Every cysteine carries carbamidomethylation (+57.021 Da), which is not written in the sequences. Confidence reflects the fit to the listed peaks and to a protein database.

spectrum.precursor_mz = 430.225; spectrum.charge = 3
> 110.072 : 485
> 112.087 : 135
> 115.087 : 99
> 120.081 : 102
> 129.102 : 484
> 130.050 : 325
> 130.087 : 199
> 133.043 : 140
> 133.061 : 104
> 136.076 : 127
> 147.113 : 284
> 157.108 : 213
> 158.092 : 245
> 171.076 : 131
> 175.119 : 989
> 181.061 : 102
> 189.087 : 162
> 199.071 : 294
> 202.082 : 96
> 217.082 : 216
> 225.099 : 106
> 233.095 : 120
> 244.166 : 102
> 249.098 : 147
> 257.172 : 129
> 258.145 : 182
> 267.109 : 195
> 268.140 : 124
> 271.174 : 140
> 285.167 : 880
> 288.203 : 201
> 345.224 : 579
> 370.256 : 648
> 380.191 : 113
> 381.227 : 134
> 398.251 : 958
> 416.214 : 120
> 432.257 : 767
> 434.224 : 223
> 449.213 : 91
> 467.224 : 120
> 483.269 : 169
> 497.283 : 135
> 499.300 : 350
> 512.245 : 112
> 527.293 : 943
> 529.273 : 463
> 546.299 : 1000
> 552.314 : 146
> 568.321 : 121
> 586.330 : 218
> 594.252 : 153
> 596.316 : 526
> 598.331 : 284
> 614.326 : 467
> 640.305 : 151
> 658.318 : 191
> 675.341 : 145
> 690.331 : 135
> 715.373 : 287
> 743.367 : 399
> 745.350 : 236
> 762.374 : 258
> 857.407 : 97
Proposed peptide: RQLESENSGLR (very strong, 99%)
Modified residues: none | Theoretical neutral mass: 1287.6531 Da | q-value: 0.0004 | Stretches of unproven order: R1-Q2
Peak labels:
- y1, 175.119
- y2, 288.203
- y3, 345.224
- y4, 432.257
- y5, 546.299
- y6, 675.341
- y7, 762.374
- b2, 285.167
- b3, 398.251
- b4, 527.293
- b5, 614.326
- b6, 743.367
- b7, 857.407
- y1-H2O, 157.108
- y1-NH3, 158.092
- y2-NH3, 271.174
- y5-NH3, 529.273
- y6-NH3, 658.318
- y7-NH3, 745.350
- b2-NH3, 268.140
- b3-NH3, 381.227
- b5-H2O, 596.316
- a2, 257.172
- a3, 370.256
- a4, 499.300
- a5, 586.330
- a6, 715.373
- int. ES-CO, 189.087
- int. ES-H2O, 199.071
- int. NS, 202.082
- int. ES, 217.082
- int. SGL, 258.145
- R-NH3 immonium, 112.087

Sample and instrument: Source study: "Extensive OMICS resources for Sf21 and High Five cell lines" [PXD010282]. Species in the dataset: Spodoptera frugiperda and Trichoplusia ni. Recorded for this sample: strain: Sf21; material: cells; extract: tryptic peptides, high pH reversed-phase prefractionated; method: MaxQuant Andromeda peak list, HCD FTMS. enzyme=trypsin. Fragments with a clear isotope pattern were recalculated as singly charged ions.